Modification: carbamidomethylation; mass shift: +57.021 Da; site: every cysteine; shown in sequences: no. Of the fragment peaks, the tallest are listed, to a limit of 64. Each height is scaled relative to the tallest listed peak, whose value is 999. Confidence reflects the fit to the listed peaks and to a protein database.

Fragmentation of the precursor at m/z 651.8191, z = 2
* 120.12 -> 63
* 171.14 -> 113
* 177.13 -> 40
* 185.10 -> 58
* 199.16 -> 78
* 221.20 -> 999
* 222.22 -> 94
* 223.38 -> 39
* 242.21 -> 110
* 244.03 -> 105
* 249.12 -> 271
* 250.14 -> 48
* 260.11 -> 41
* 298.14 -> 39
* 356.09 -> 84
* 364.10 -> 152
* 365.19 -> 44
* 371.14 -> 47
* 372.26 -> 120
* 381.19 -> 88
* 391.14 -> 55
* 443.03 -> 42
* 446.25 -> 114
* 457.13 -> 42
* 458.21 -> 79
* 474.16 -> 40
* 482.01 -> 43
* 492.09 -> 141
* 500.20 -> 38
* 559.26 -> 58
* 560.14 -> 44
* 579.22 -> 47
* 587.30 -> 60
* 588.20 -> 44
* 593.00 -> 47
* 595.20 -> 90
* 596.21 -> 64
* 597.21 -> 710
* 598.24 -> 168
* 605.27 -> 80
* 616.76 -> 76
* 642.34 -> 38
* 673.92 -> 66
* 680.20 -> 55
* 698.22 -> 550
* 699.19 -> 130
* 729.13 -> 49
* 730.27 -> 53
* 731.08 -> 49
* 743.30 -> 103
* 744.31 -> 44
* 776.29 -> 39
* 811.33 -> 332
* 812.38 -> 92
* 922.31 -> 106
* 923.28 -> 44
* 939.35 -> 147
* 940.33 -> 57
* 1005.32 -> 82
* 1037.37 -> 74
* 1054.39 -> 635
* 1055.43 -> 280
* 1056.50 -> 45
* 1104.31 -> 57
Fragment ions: 242.21 -> y2 +SK(+8), 371.14 -> y3 +E, 500.20 -> y4 +E, 597.21 -> y5 +P, 698.22 -> y6 +T, 811.33 -> y7 +L, 939.35 -> y8 +Q, 1054.39 -> y9 +D, 249.12 -> b2 +TF, 364.10 -> b3 +D, 492.09 -> b4 +Q, 605.27 -> b5 +L, 579.22 -> y5-H2O, 680.20 -> y6-H2O, 922.31 -> y8-NH3, 1037.37 -> y9-NH3, 474.16 -> b4-H2O, 587.30 -> b5-H2O, 221.20 -> a2, 120.12 -> imm(F), 365.19 -> b3 M+1, 598.24 -> y5 M+1, 699.19 -> y6 M+1, 812.38 -> y7 M+1, 923.28 -> y8-NH3 M+1, 940.33 -> y8 M+1, 1055.43 -> y9 M+1
Likeliest peptide: TFDQLTPEESK(+8)
Reliability: 99%
Monoisotopic mass: 1301.6231 Da
Error: +0.4 ppm
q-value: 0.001
Observed mass: 1301.624 Da
Stretches of unproven order: T1-F2, S10-K11

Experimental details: The origin of the sample is Sus scrofa domesticus. Protease: trypsin. Run on Orbitrap Fusion Lumos, fragmented with HCD. MS2 resolution: low (0.5 m/z tolerance).